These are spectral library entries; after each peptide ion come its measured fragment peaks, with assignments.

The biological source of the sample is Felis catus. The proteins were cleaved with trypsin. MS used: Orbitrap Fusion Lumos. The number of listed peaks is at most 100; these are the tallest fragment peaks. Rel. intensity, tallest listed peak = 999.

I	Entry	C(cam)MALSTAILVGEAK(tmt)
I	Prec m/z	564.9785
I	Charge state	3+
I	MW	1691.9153
Peak m/z   Int.       assignment
--------------------------------
102.0545   40         immonium E
103.4193   31
104.8959   31
110.0707   91
110.5585   31
120.0805   63
136.0754   47
138.7249   34
148.5636   50
161.6063   33
167.1168   67
169.2482   38
171.1395   50
178.2374   210
183.1483   140
185.1275   62
185.1643   65
188.1581   49
195.1123   92
199.1092   42
211.1431   216
212.6478   42
227.4896   50
230.1690   389        tag ion
258.1074   49         int GEA
282.1801   135
287.1910   206
290.6221   47
292.0771   50         b2
308.1955   291
351.2377   50
353.2172   148
363.1140   78         b3
371.1921   101
376.2741   244        y1
379.2328   352
397.2074   94
422.2341   101
422.2624   85
447.3102   257        y2
450.2551   309
464.2699   63
467.2799   209
468.2101   55
468.2429   999
473.3258   125
476.1981   70         b4
477.2993   71
487.0049   55
493.2976   663
494.2589   69
576.3538   112        y3
633.3745   523        y4
717.3011   87         b7-H2O
732.4432   140        y5
735.3132   83         b7
738.3945   105
754.4308   60
830.3965   66
923.0422   53
1229.7036  58
Certainty: near certain, 99%

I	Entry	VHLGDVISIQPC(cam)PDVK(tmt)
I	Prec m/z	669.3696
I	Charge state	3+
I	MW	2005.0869
Peak m/z   Int.       assignment
--------------------------------
101.0708   41         immonium Q
110.0711   51         immonium H
115.0864   84
120.0807   37
133.0428   59         immonium C(cam)
166.0606   34
167.0814   19
167.3365   15
171.1129   20         int LG
173.0911   15
173.1282   87         int IS-CO
175.1185   18
185.0915   17         int PD-CO
199.1075   41
201.1234   65         int IS
209.0918   16
213.0871   44         int PD
216.6837   17
220.1077   40
227.1022   17
230.0956   180        int PC(cam)-CO
230.1703   91         tag ion
237.1344   129        b2
242.1494   32         int IQ
251.1509   25         int HL
252.5740   16
258.0907   237        int PC(cam)
263.3225   16
272.1219   20         int GDV
286.1398   20         int LGD
306.1715   16
329.1809   22         int SIQ
344.2160   98         y4^2+
350.2188   101        b3
369.1229   32
373.1174   26         int C(cam)PD
376.2759   252        y1
385.2062   19         int LGDV
402.2212   25         b8-H2O^2+
411.2296   24         b8^2+
415.2246   24         y5-H2O^2+
423.1982   24         int HLGD
424.2315   75         y5^2+
429.6963   19
446.2368   43
454.2271   19
470.1709   25         int PC(cam)PD
472.7584   66         y6^2+
475.3442   383        y2
476.2610   18
489.2801   19
522.2678   171        b5
527.7814   44         y7-H2O^2+
538.5671   18
546.2632   18
567.3140   36
583.2927   32
590.3711   99         y3
591.3658   20
593.3408   85         a6
621.3359   326        b6
635.3516   45
637.4146   36
646.2762   20
686.4185   21
687.4241   999        y4
690.3556   22
696.3726   21
704.3752   39
706.4224   38         a7
722.3858   27
723.3788   24
734.4208   179        b7
747.3234   23
760.4241   28
775.4471   22
793.4603   23         a8
803.4411   349        b8-H2O
812.3664   35
817.4527   26
821.4515   183        b8
847.4534   107        y5
896.3646   22
904.8683   21
916.5247   94         b9-H2O
934.5396   45         b9
935.5279   22
944.5073   552        y6
947.5594   19
959.4303   28
963.5243   31
977.5534   92
1003.5534  23         p^2+
1030.4688  21
1055.5416  33         y7-NH3
1062.5942  107        b10
1131.5162  24
1137.5842  23
1817.4807  19
1911.6298  25
Certainty: near certain, 99%

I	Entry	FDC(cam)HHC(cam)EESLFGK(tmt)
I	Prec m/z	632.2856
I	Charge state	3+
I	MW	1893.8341
Peak m/z   Int.       assignment
--------------------------------
102.0546   27         immonium E
103.0539   17
110.0710   89         immonium H
110.0737   14
110.0746   14
110.9573   15
113.0350   19
114.0916   18
115.4793   17
118.7044   17
120.0804   451        immonium F
133.0426   70         immonium C(cam)
135.9481   20
150.9378   24
163.3553   21
163.7338   24
171.9341   22
174.0481   20
230.1697   299        tag ion
232.7697   25
235.1072   50         a2
263.1018   36         b2
269.1244   31
290.6869   49         y3^2+
298.0969   94         int C(cam)H
301.2072   56
357.6425   69
376.2752   184        y1
415.1469   38
427.1391   67         int HC(cam)E
429.1431   68         b6^2+
432.2464   53
433.2968   981        y2
461.6504   41
470.6565   75
479.6683   93
484.6586   38         b7-H2O^2+
493.6653   196        b7^2+
501.2375   29
519.1633   31
528.1700   45
530.3492   43
532.2004   51         a4
533.2941   103
544.1899   61
549.1823   54         b8-H2O^2+
556.1810   43         int HC(cam)EE
558.1863   228        b8^2+
560.1921   37         b4
561.2896   533
578.6984   37
580.3647   999        y3
583.6934   70
584.7189   31
587.7076   43
592.6973   340        b9-H2O^2+
600.3412   138
601.7024   164        b9^2+
604.3328   140
615.3655   44
623.3774   39
625.2031   39
635.7383   32
669.2549   95         a5
693.4474   122        y4
697.2491   100        b5
780.4807   94         y5
850.4650   40
857.2731   38         b6
940.2998   46
978.4925   39
986.3218   67         b7
1105.6534  47
1106.6322  115
1109.6243  56
1115.3644  77         b8
1184.3831  134        b9-H2O
1202.3970  55         b9
1570.0951  29
Certainty: near certain, 99%